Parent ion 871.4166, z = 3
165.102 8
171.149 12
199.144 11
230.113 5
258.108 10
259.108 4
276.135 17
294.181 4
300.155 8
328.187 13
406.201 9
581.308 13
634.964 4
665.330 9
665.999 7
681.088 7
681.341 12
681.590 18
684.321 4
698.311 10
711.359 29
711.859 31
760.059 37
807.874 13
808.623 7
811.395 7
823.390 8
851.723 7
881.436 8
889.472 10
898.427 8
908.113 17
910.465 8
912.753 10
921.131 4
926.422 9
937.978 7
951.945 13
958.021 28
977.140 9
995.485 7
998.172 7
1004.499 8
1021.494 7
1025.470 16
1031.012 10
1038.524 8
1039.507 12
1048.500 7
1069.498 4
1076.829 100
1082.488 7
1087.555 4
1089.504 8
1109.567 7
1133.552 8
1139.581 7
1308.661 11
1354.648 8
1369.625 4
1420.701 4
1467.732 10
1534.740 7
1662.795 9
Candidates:
* [+57.0215]-AEAGASATLSC[+57.0215]EVAQAQTEVTWFK (long shot, 30%)
* other (likely, 70%)
Precursor neutral mass: 2611.228 Da
Fragment annotation: {"294.181": "y2", "581.308": "y4", "910.465": "y7", "1038.524": "y8", "1109.567": "y9", "1308.661": "y11", "258.108": "b2", "1021.494": "y8-17", "1133.552": "y21-18(2+)", "698.311": "b8-18", "811.395": "b9-18", "898.427": "b10-18", "230.113": "a2"}

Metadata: organism=Mus musculus. Experimental condition: material: soleus muscle fiber sarcoplasm, laser-microdissected; extract: tryptic digest. Protease: trypsin. Acquisition instrument: Q Exactive.